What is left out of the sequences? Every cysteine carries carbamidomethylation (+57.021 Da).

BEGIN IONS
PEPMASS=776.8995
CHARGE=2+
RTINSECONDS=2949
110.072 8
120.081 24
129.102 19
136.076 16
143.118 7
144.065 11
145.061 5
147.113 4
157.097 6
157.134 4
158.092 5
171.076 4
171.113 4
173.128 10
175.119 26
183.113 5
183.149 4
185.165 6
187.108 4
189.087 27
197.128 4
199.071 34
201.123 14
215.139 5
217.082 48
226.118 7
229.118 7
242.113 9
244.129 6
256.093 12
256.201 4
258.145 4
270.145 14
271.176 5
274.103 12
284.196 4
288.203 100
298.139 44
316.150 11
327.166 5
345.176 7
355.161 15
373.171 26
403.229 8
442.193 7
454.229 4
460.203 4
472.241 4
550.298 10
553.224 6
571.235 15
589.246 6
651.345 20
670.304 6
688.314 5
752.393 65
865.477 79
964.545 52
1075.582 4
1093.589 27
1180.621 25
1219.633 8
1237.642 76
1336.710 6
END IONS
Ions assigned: 175.12 y1, 288.20 y2, 403.23 y3, 550.30 y4, 651.35 y5, 752.39 y6, 865.48 y7, 964.55 y8, 1093.59 y9, 1180.62 y10, 1237.64 y11, 1336.71 y12, 217.08 b2, 316.15 b3, 373.17 b4, 460.20 b5, 589.25 b6, 688.31 b7, 158.09 y1-NH3, 271.18 y2-NH3, 1075.58 y9-H2O, 1219.63 y11-H2O, 199.07 b2-H2O, 298.14 b3-H2O, 355.16 b4-H2O, 442.19 b5-H2O, 571.24 b6-H2O, 670.30 b7-H2O, 189.09 a2, 345.18 a4, 129.10 int VG-CO, 145.06 int GS, 157.10 int VG, 173.13 int TV-CO, 183.11 int TV-H2O, 197.13 int IT-H2O, 201.12 int TV, 215.14 int IT, 226.12 int VGS-H2O, 229.12 int EV, 244.13 int VGS, 256.09 int GSE-H2O, 258.15 int TVG, 274.10 int GSE, 120.08 Imm-F
Ranking:
- DTVGSEVITTFDLR	99%
Chemical formula: C67H109N17O25
Theoretical neutral mass: 1551.7781 Da
Error: +4.1 ppm
Backbone bonds with an ion: 12 of 13

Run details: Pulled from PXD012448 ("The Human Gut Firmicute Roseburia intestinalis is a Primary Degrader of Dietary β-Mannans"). Sampled organism(s): Roseburia intestinalis L1-82. Recorded for this sample: strain: L1-82; genome: PRJNA30005; medium: YCFA with 0.5% glucose; time: mid-exponential phase. Enzyme: trypsin. The instrument in this experiment was Q Exactive; ions were fragmented by HCD.